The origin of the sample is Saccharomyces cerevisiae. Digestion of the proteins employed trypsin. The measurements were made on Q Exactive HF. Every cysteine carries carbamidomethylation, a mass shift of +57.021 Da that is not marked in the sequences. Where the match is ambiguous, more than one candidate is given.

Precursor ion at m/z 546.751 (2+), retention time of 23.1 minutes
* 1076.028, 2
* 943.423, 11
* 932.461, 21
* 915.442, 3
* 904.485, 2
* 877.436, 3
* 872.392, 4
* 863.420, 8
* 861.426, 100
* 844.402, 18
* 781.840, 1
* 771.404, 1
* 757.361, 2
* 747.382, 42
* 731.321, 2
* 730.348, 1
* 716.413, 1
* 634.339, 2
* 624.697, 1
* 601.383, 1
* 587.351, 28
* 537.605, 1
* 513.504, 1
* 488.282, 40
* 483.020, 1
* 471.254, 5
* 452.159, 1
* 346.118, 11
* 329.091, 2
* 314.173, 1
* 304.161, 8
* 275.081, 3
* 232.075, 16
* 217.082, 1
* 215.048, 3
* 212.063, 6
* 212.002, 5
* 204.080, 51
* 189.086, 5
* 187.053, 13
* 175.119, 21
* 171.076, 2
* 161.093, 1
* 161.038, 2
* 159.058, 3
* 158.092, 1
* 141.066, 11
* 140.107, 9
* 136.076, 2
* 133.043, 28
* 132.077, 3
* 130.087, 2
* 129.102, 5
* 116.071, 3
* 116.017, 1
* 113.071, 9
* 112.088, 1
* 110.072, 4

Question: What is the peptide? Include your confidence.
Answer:
- CANCVK(prop)ER (90%)

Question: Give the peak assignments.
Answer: 112.088: immonium R-NH3 | 133.043: a1 | 158.092: y1-NH3 | 175.119: y1 | 204.080: a2 | 232.075: b2 | 275.081: int. NC | 304.161: y2 | 314.173: int. K(prop)E | 329.091: b3-NH3 | 346.118: b3 | 471.254: y3-NH3 | 488.282: y3 | 587.351: y4 | 730.348: y5-NH3 | 747.382: y5 | 844.402: y6-NH3 | 861.426: y6 | 915.442: y7-NH3 | 932.461: y7

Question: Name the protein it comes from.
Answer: Large ribosomal subunit protein eL34A (RPL34A, P87262), residues 81 to 88; number of other genes with the same peptide: 1.